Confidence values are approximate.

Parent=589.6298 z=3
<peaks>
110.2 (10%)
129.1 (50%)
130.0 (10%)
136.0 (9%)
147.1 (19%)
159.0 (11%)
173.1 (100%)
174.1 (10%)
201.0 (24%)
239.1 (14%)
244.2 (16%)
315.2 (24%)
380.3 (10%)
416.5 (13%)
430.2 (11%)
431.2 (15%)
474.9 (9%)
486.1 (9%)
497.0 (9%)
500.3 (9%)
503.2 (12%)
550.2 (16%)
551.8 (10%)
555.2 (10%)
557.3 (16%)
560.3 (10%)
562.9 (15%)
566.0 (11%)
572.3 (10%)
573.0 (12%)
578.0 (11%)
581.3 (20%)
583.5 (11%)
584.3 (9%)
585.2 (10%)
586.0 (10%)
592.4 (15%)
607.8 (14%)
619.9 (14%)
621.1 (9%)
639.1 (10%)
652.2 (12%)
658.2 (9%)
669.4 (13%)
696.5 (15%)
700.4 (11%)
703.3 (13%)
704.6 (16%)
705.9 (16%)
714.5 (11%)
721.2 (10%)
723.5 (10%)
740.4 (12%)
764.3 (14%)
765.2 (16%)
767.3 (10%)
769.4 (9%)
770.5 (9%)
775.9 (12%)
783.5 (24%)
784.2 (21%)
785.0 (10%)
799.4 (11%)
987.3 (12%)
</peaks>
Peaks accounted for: 173.1 -> a2; 129.1 -> y1-H2O; 201.0 -> b2; 315.2 -> y3; 784.2 -> y16++; 147.1 -> y1; 557.3 -> y6; 562.9 -> y11++; 619.9 -> y12++; 669.4 -> y13++; 740.4 -> y15++; 987.3 -> y10; 430.2 -> b5; 110.2 -> imm H; 486.1 -> y5; 658.2 -> y7
Likeliest peptide: SLSAAVNHNNTTAGNPAK
ID confidence: confident, 99%
PTMs: none
Precursor error: -1.8 ppm
Bonds covered: 11 of 17
Observed mass: 1765.868 Da
Stretches of unproven order: S1-L2, N9-T11, G14-N15, P16-A17

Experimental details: Species in the dataset: Drosophila melanogaster and Homo sapiens. Recorded for this sample: strain: S2. Protein cleavage by trypsin. Measured on Orbitrap Fusion. MS2 resolution: low (0.5 m/z tolerance).